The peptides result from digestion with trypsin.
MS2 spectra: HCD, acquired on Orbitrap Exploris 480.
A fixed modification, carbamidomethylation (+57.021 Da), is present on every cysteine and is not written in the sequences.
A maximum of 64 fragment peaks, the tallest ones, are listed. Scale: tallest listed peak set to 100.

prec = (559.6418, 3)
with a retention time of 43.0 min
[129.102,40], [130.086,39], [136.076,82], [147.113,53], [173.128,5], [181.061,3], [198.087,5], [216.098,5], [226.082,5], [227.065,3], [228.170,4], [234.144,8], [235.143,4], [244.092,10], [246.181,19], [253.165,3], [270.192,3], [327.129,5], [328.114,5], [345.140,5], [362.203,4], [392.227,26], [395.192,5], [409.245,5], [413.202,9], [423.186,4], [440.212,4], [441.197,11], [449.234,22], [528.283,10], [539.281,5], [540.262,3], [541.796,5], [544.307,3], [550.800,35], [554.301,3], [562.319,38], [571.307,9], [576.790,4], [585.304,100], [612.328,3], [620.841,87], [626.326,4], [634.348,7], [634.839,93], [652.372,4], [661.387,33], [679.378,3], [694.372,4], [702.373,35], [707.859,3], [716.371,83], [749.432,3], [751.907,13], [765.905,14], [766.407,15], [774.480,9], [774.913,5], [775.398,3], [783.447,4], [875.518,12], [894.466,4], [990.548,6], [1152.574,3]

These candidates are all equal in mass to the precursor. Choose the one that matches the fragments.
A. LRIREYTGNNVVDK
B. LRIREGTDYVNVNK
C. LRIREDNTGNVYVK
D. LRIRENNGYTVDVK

LRIREDNTGNVYVK, labeled C. The b and y ion matches total 3 for A, 3 for B, 13 for C and 5 for D.

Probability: 99%
Fragment matches:
y1-H2O 129.102
y1-NH3 130.086
imm(Y) 136.076
y1 147.113
internal-NT-H2O 198.087
internal-NT 216.098
y2-H2O 228.170
y2 246.181
b2-NH3 253.165
b2 270.192
b6 2+ 392.227
y3 409.245
b9 2+ 528.283
b10-NH3 2+ 576.790
b10 2+ 585.304
b11-NH3 2+ 626.326
b11 2+ 634.839
y6 679.378
b12-NH3 2+ 707.859
b12 2+ 716.371
b13 2+ 765.905
b13 2+ isotope 766.407
b6 783.447
y8 894.466
b10-NH3 1152.574